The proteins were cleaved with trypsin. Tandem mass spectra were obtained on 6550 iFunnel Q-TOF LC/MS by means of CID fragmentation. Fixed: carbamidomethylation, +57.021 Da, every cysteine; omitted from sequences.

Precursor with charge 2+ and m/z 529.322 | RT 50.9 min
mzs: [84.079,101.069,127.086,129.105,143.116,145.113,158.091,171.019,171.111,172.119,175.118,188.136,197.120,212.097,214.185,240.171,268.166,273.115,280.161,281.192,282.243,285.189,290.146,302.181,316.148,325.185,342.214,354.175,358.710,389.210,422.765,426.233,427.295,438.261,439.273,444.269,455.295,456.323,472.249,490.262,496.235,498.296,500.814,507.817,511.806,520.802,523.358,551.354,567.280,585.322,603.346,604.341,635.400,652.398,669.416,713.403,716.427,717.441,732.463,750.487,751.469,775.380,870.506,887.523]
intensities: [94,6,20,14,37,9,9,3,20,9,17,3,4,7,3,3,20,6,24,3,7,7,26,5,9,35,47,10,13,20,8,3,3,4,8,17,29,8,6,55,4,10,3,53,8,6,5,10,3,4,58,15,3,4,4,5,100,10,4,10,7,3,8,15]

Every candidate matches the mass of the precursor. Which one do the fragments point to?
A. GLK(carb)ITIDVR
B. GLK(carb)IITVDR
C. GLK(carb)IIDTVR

B (GLK(carb)IITVDR). For the b and y ions, the match counts are 11 for A, 13 for B and 11 for C.

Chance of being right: 90%
Labelled peaks: 175.118 y1, 290.146 y2, 389.210 y3, 490.262 y4, 603.346 y5, 302.181 y5²⁺, 716.427 y6, 887.523 y7, 444.269 y7²⁺, 500.814 y8²⁺, 171.111 b2, 342.214 b3, 455.295 b4, 158.091 y1-NH3, 273.115 y2-NH3, 472.249 y4-H2O, 870.506 y7-NH3, 325.185 b3-NH3, 551.354 b5-NH3, 652.398 b6-NH3, 750.487 b7-H2O, 751.469 b7-NH3, 143.116 a2, 520.802 precursor-NH3²⁺, 285.189 internal LK(carb), 316.148 internal TVD